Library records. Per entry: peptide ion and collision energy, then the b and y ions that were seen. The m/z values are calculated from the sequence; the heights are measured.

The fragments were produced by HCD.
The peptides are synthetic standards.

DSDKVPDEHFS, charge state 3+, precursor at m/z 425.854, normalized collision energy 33
886.379,3 (b8)
830.368,13 (y7)
731.299,100 (y6)
634.247,37 (y5)
580.765,1 (y10++)
545.257,36 (b5)
537.249,5 (y9++)
519.220,29 (y4)
479.735,3 (y8++)
446.188,18 (b4)
390.177,51 (y3)
366.153,64 (y6++)
318.093,6 (b3)
253.118,27 (y2)
223.598,2 (b4++)
203.066,30 (b2)
106.050,19 (y1)

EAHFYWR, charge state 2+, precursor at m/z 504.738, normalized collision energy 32
879.426,1 (y6)
808.389,14 (y5)
671.330,100 (y4)
648.278,2 (b5)
524.262,49 (y3)
485.214,3 (b4)
440.217,11 (y6++)
404.698,71 (y5++)
361.198,12 (y2)
338.146,18 (b3)
175.119,15 (y1)

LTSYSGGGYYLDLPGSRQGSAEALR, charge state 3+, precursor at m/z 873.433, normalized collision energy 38
1228.639,2 (y12)
1202.580,3 (y23++)
1159.064,2 (y22++)
1077.532,13 (y21++)
1034.016,11 (y20++)
1005.506,5 (y19++)
976.995,3 (y18++)
948.484,3 (y17++)
866.952,10 (y16++)
831.432,8 (y8)
785.421,5 (y15++)
728.879,8 (y14++)
703.373,6 (y7)
671.365,100 (y13++)
646.352,2 (y6)
614.823,24 (y12++)
566.297,1 (y11++)
559.320,2 (y5)
488.283,2 (y4)
359.240,16 (y3)
302.171,1 (b3)
288.203,1 (y2)
215.139,9 (b2)
175.119,33 (y1)

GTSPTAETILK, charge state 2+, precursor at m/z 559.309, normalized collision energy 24
959.541,18 (y9)
872.509,46 (y8)
775.456,13 (y7)
674.408,9 (y6)
603.371,5 (y5)
480.274,57 (y9++)
474.329,3 (y4)
436.758,100 (y8++)
388.232,2 (y7++)
260.197,3 (y2)
159.076,6 (b2)
147.113,4 (y1)

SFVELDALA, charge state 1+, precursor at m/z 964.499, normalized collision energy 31
762.367,33 (b7)
691.330,32 (b6)
576.303,20 (b5)
463.219,84 (b4)
334.176,84 (b3)
235.108,100 (b2)
203.139,5 (y2)

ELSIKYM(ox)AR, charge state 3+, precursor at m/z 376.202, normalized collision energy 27
684.350,47 (y5)
556.255,65 (y4)
499.279,4 (y8++)
442.737,81 (y7++)
399.221,25 (y6++)
393.191,13 (y3)
342.679,100 (y5++)
278.631,4 (y4++)
246.156,9 (y2)
243.134,2 (b2)
175.119,8 (y1)

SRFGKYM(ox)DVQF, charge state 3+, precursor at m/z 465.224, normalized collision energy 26
1001.451,3 (b8)
886.424,3 (b7)
739.389,3 (b6)
614.793,41 (b10++)
576.325,5 (b5)
550.763,100 (b9++)
502.231,6 (y8++)
501.229,60 (b8++)
448.230,5 (b4)
443.716,20 (b7++)
391.209,2 (b3)
294.145,2 (y2)
244.140,9 (b2)
166.086,98 (y1)